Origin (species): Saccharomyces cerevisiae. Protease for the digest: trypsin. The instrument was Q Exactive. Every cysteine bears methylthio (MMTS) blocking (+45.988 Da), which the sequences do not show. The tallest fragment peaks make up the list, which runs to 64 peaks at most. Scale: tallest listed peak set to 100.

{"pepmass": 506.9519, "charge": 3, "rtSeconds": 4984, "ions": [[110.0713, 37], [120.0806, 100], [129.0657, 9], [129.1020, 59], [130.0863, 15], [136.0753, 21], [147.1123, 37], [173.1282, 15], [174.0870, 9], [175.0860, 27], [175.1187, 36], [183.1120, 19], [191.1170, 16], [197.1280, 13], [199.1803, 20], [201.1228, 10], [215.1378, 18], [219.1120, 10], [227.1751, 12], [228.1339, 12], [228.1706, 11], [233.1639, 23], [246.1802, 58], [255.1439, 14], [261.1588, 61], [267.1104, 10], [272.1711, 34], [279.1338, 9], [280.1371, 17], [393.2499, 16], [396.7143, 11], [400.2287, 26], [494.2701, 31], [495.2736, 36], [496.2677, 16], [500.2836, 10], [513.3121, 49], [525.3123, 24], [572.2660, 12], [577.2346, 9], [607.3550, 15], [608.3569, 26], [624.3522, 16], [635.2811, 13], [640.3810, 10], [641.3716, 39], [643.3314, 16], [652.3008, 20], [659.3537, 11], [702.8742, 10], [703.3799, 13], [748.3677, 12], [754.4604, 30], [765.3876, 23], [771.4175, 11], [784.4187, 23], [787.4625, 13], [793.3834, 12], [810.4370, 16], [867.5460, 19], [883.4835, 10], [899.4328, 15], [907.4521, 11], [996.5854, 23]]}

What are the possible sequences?
LNTGHEILQIQPR
Posterior probability: 99%
Also possible: none close

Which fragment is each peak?
* 110.0713 = Imm-H
* 175.1187 = y(1)
* 228.1339 = b(2)
* 255.1439 = y(2)-NH3
* 272.1711 = y(2)
* 400.2287 = y(3)
* 513.3121 = y(4)
* 635.2811 = b(6)-NH3
* 641.3716 = y(5)
* 652.3008 = b(6)
* 703.3799 = y(12)^2
* 748.3677 = b(7)-NH3
* 754.4604 = y(6)
* 765.3876 = b(7)
* 867.5460 = y(7)
* 996.5854 = y(8)

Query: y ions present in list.
y1, y2, y3, y4, y5, y6, y7, y8 and y12.

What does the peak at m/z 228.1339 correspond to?
For m/z 228.1339, the assignment is b(2): the first 2 residues (LN), charge 1+.